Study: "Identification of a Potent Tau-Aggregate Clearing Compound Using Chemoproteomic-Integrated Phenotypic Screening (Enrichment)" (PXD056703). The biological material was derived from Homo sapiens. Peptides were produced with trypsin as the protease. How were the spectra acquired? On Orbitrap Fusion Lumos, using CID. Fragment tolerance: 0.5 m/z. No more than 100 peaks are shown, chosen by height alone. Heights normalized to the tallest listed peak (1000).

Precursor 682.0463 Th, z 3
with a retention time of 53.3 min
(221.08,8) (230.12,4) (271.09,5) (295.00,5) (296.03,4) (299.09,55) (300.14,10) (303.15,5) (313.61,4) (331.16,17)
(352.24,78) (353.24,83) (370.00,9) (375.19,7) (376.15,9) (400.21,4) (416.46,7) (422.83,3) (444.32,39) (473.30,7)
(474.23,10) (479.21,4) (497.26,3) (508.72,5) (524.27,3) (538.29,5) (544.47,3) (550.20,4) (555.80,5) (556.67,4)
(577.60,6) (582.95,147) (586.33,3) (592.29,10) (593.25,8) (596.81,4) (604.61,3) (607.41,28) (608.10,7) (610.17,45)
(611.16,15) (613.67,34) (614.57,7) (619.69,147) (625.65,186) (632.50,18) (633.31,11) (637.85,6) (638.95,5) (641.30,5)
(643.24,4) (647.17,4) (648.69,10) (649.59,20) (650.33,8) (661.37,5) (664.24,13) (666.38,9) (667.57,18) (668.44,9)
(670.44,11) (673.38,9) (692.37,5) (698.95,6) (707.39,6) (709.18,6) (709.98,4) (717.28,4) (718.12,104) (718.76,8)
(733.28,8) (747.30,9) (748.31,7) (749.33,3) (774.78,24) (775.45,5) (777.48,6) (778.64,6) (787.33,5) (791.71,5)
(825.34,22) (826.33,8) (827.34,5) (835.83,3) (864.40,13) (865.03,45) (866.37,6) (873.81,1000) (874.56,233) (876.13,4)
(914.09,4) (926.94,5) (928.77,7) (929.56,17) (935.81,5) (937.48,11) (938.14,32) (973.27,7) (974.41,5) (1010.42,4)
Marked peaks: y11++ = 718.12, y12++ +I = 774.78, y13++ +T = 825.34, y14++ +P = 873.81, y14+++ = 582.95, y15+++ +Q = 625.65, b3 +VAQ = 299.09, b10++ = 649.59, y15-H2O+++ or y15-NH3+++ = 619.69
Candidate: VAQPTITDNK[TMT6plex]DGTVTVR
Reliability: 99%
Other possibilities: none
Molecular formula: C84[13C]4H151N24[15N]O30 | Monoisotopic mass: 2043.1163 Da | Precursor error: +0.4 ppm | Precursor neutral mass: 2043.117 Da | Order taken from the database: V1-A2, T7-K10, D11-R17